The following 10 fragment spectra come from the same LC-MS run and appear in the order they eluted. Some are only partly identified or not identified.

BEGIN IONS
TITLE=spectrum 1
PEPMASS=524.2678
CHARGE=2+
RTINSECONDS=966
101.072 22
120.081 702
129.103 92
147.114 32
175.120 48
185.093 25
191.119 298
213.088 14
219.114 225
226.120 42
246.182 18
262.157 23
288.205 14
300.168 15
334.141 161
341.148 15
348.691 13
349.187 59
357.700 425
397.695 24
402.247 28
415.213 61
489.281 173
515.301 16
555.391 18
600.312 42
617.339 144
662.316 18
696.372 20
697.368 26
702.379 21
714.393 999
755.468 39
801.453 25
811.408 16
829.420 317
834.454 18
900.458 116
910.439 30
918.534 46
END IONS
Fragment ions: 101.072 Imm-Q | 120.081 Imm-F | 175.120 y(1) | 185.093 internal DP-28 | 191.119 a(2) | 213.088 internal DP | 219.114 b(2) | 226.120 internal PQ | 288.205 y(2) | 300.168 y(5)-18^2 | 334.141 b(3) | 341.148 internal DPQ | 348.691 y(6)-18^2 | 349.187 y(6)-17^2 | 357.700 y(6)^2 | 402.247 y(3) | 415.213 y(7)^2 | 489.281 y(4) | 600.312 y(5)-17 | 617.339 y(5) | 697.368 y(6)-17 | 714.393 y(6) | 811.408 y(7)-18 | 829.420 y(7) | 900.458 y(8)
Interpretation: FADPQSNIR
Certainty: 99%
Close rivals: -
Formula: C45H70N14O15 | Precursor mass error: +6.2 ppm | Intensity explained: 90% | Protein match: Aldehyde ferredoxin oxidoreductase (C3Y92_00790, A0A4V0YQC8)

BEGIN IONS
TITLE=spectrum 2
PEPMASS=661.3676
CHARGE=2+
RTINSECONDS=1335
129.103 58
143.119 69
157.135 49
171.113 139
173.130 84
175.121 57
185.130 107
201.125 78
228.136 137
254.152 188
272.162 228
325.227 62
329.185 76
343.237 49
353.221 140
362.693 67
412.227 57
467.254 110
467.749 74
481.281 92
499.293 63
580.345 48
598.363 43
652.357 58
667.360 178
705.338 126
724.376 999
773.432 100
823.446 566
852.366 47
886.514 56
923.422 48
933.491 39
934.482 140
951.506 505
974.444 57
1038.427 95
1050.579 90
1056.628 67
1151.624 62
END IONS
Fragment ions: 143.119 a(2) | 171.113 b(2) | 173.130 internal TV-28 | 175.121 y(1) | 201.125 internal TV | 228.136 internal VQ | 254.152 b(3)-18 | 272.162 b(3) | 329.185 internal TVQ | 353.221 b(4)-18 | 362.693 y(6)^2 | 412.227 y(7)^2 | 467.254 y(8)-18^2 | 467.749 y(8)-17^2 | 481.281 b(5)-18 | 499.293 b(5) | 580.345 b(6)-18 | 598.363 b(6) | 652.357 prec-18^2 | 667.360 y(5) | 724.376 y(6) | 823.446 y(7) | 933.491 y(8)-18 | 934.482 y(8)-17 | 951.506 y(8) | 1050.579 y(9) | 1151.624 y(10)
Interpretation: VATVQVGPH[+15.9949]ELR
Certainty: 55%
Close rivals: VATVQVGP[+15.9949]HELR 20%; anything else 25%

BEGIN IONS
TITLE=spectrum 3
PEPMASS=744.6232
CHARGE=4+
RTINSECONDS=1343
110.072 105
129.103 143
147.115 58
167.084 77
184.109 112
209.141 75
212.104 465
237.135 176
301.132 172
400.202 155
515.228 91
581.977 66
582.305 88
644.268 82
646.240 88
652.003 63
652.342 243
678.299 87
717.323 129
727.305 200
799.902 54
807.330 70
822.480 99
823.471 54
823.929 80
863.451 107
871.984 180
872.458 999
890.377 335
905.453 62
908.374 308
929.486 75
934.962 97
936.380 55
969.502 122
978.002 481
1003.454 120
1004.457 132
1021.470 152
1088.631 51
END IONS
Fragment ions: 110.072 Imm-H | 129.103 y(1)-18 | 147.115 y(1) | 184.109 internal PN-28 | 209.141 internal HV-28 | 212.104 internal PN | 237.135 internal HV | 301.132 b(2) | 400.202 b(3) | 515.228 internal HVYD | 581.977 y(15)^3 | 652.342 y(17)^3 | 678.299 b(5) | 807.330 b(6) | 822.480 y(7) | 823.929 y(14)^2 | 863.451 y(15)-18^2 | 872.458 y(15)^2 | 890.377 b(7)-18 | 908.374 b(7) | 929.486 y(16)^2 | 969.502 y(17)-17^2 | 978.002 y(17)^2 | 1003.454 b(8)-18 | 1004.457 b(17)-18^2 | 1021.470 b(8)
Interpretation: YHVYDETIPNPTDEN[+0.9840]VHKGVEVYKK
Certainty: 65%
Close rivals: anything else 35%

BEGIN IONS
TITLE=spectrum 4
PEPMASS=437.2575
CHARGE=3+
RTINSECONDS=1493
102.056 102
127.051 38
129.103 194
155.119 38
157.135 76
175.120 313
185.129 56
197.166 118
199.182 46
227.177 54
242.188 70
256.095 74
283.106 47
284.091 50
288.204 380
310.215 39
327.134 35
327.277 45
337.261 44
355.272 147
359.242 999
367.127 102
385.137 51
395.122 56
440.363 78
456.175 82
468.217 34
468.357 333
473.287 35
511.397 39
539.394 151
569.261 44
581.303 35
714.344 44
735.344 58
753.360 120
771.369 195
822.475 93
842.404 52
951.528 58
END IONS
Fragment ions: 102.056 Imm-E | 157.135 internal LA-28 | 175.120 y(1) | 185.129 internal LA | 199.182 internal LL-28 | 227.177 internal LL | 242.188 b(2) | 284.091 internal GDE[-18.0106] | 288.204 y(2) | 327.277 a(3) | 337.261 b(3)-18 | 355.272 b(3) | 359.242 y(3) | 440.363 a(4) | 468.357 b(4) | 511.397 a(5) | 539.394 b(5) | 581.303 y(5)-18 | 714.344 y(6) | 753.360 y(7)-18 | 771.369 y(7) | 822.475 b(8) | 842.404 y(8) | 951.528 b(9)
Interpretation: KLLLAGDE[-18.0106]EALR
Certainty: 45%
Close rivals: KLLLAGD[-18.0106]EEALR 30%; KLLLAGDEE[-18.0106]ALR 15%
Protein match: Uncharacterized protein (C3Y92_01315, A0A4P6HLI5)

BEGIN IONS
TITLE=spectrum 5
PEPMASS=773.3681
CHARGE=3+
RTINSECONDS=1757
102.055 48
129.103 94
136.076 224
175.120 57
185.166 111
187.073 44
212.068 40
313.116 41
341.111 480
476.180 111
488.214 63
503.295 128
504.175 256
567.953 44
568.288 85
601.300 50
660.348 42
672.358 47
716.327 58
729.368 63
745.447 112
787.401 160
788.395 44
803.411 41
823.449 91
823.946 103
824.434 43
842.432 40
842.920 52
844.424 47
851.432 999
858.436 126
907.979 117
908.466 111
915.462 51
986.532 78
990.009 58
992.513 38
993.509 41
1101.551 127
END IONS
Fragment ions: 102.055 Imm-E | 136.076 Imm-Y | 175.120 y(1) | 187.073 internal GE | 212.068 b(3) | 313.116 a(4) | 341.111 b(4) | 476.180 a(5) | 488.214 internal PFDQ | 504.175 b(5) | 601.300 internal PFDQI | 716.327 internal PFDQID | 729.368 y(12)^2 | 787.401 y(6) | 842.432 y(14)-18^2 | 842.920 y(14)-17^2 | 851.432 y(14)^2 | 858.436 y(7) | 907.979 y(15)^2 | 986.532 y(8) | 1101.551 y(9)
Interpretation: GN[-17.0265]GEYIPFDQIDKAPEEKER
Certainty: 40%
Close rivals: anything else 60%

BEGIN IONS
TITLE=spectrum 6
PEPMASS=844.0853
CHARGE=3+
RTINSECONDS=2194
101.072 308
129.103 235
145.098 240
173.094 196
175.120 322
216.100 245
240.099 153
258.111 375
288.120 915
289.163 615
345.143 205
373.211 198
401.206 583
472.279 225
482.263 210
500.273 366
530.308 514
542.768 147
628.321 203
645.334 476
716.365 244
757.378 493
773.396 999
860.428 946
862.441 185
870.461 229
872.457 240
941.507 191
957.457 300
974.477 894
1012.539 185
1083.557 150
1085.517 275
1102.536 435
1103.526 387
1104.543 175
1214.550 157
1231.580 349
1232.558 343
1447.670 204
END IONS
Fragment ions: 101.072 Imm-Q | 145.098 a(2) | 173.094 b(2) | 175.120 y(1) | 216.100 internal SQ | 240.099 internal QE-18 | 258.111 internal QE | 288.120 b(3) | 289.163 y(2) | 345.143 internal SQE | 373.211 a(4) | 401.206 b(4) | 472.279 a(5) | 482.263 b(5)-18 | 500.273 b(5) | 530.308 y(4) | 542.768 y(10)-18^2 | 645.334 y(5) | 716.365 y(6) | 757.378 b(7) | 773.396 y(7) | 860.428 y(8) | 870.461 b(8) | 941.507 b(9) | 957.457 y(9)-17 | 974.477 y(9) | 1012.539 b(10) | 1083.557 b(11) | 1085.517 y(10)-17 | 1102.536 y(10) | 1214.550 y(11)-17 | 1231.580 y(11)
Interpretation: TADLVQEIAAASQEQNSGADQINR picked at isotope +1
Certainty: 98%
Close rivals: -
Formula: C102H169N33O42 | Intensity explained: 86% | Protein match: Chemotaxis protein (C3Y92_12585, A0A4P6HLF4)

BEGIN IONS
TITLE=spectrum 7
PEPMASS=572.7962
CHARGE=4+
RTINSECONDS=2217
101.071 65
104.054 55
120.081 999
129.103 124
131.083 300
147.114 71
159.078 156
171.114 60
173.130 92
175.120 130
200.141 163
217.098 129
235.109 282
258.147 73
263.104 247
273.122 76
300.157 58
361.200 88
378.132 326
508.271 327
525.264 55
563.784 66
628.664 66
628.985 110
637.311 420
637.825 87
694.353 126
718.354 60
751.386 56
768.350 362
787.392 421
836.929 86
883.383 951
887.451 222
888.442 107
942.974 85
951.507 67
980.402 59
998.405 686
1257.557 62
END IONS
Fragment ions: 101.071 Imm-Q | 104.054 Imm-M | 129.103 y(1)-18 | 131.083 a(2) | 147.114 y(1) | 159.078 b(2) | 258.147 internal TVG | 273.122 b(3) | 300.157 internal GEL | 508.271 y(8)^2 | 525.264 y(13)^3 | 563.784 y(9)-17^2 | 637.825 y(10)^2 | 694.353 y(11)^2 | 751.386 b(14)^2 | 787.392 y(13)^2 | 836.929 y(14)^2 | 887.451 y(15)^2 | 942.974 y(16)-17^2
Interpretation: SANIQTVGELMQKTEHEMLK picked at isotope +1
Certainty: 98%
Close rivals: -
Formula: C96H163N27O33S2 | Intensity explained: 31% | Protein match: DNA-directed RNA polymerase subunit alpha (rpoA, A0A4P6HMG9)

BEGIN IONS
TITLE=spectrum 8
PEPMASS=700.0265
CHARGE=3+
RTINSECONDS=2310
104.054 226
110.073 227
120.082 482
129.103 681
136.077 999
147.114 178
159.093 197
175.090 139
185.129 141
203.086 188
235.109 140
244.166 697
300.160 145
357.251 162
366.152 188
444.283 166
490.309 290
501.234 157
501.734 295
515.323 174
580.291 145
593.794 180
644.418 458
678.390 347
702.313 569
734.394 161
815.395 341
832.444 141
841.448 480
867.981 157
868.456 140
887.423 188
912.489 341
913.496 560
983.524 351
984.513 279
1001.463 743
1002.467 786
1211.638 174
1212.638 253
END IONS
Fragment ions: 120.082 b(2)-18^2 | 129.103 y(1)-18 | 136.077 Imm-Y | 147.114 y(1) | 185.129 internal IA | 235.109 internal AY | 244.166 y(2) | 357.251 y(3) | 444.283 y(4) | 501.234 b(9)^2 | 501.734 b(9)^2 13C | 515.323 y(5) | 678.390 y(6) | 702.313 b(6) | 815.395 b(7) | 841.448 y(7) | 912.489 y(8) | 913.496 y(8) 13C | 983.524 y(9) | 1001.463 b(9) | 1002.467 b(9) 13C | 1211.638 y(11) | 1212.638 y(11) 13C
Interpretation: KQSDENIADLAAYYASLPK picked at isotope +1
Certainty: 99%
Close rivals: -
Formula: C93H145N23O32 | Intensity explained: 73% | Protein match: Cytochrome C (C3Y92_17290, A0A4P6HNS2)

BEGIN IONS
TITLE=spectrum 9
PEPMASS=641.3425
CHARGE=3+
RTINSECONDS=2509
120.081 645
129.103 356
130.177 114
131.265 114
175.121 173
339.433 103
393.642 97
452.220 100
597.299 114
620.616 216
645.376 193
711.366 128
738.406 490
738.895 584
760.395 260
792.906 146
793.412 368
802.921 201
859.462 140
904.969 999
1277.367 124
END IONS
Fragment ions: 120.081 Imm-F | 175.121 y(1) | 645.376 y(5) | 738.406 y(13)^2 | 760.395 y(6) | 802.921 y(14)^2 | 859.462 y(7) | 904.969 y(16)^2
Interpretation: IGFEPELLAAVDEVNKR with a sodium ion in place of a proton (+21.982 Da) (unlocalised)
Certainty: 40%
Close rivals: anything else 60%

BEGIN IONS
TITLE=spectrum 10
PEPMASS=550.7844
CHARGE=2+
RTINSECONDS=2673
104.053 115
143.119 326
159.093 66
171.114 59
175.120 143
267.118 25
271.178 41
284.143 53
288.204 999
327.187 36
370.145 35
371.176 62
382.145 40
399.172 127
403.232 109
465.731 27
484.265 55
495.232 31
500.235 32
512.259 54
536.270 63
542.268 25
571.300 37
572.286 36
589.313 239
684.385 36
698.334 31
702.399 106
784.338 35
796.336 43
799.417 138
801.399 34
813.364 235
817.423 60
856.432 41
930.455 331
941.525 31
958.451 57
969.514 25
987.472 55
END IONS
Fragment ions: 104.053 Imm-M | 143.119 a(2) | 159.093 Imm-W | 171.114 b(2) | 175.120 y(1) | 271.178 y(2)-17 | 284.143 b(3)-18 | 288.204 y(2) | 371.176 a(4) | 399.172 b(4) | 403.232 y(3) | 465.731 y(7)^2 | 484.265 a(5) | 512.259 b(5) | 542.268 prec-17^2 | 571.300 y(4)-18 | 572.286 y(4)-17 | 589.313 y(4) | 684.385 y(5)-18 | 698.334 b(6) | 702.399 y(5) | 799.417 y(6) | 813.364 b(7) | 930.455 y(7)
Interpretation: GIMD[-18.0106]IWDLR
Certainty: 55%
Close rivals: anything else 45%

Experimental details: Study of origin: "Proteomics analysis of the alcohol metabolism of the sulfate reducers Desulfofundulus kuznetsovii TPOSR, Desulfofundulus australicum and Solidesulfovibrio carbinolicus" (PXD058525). Recorded for this sample: material: cells; genotype: wild type; treatment: electron donor: methanol; dose: 20 mM; medium: sulfate basal medium with cobalt and vitamin B12; time: mid-exponential phase. Digest: trypsin. Recorded with HCD fragmentation (instrument: Orbitrap Exploris 480).